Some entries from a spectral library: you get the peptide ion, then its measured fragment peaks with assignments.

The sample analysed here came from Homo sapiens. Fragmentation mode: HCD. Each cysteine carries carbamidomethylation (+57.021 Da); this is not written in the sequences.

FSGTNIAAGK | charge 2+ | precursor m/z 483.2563
101.0716; 22
102.0558; 21
103.0550; 26
110.0720; 76
120.0813; 999 <immonium F>
129.1027; 195 <y1-H2O>
130.0867; 59 <y1-NH3>
131.1186; 17
136.0758; 19
141.0663; 17 <int. GT-H2O>
141.1025; 25
147.1132; 73 <y1>
158.0930; 20
159.0770; 23 <int. GT>
162.0917; 110
165.0775; 20
169.0975; 19
175.1195; 74
187.1081; 27 <y2-NH3>
197.1289; 18
200.1392; 17
204.1348; 152 <y2>
207.1134; 287 <a2>
217.0976; 24 <b2-H2O>
223.1981; 80
223.2112; 42
235.1079; 91 <b2>
273.1204; 17 <int. GTN>
275.1719; 81 <y3>
315.1688; 17
330.6956; 17
346.2095; 144 <y4>
386.1827; 17
459.2941; 52 <y5>
573.3345; 52 <y6>
713.3925; 22 <y8-H2O>
731.4052; 236 <y8>
800.4258; 22 <y9-H2O>
818.4365; 261 <y9>
952.0685; 16
Estimated confidence: 99%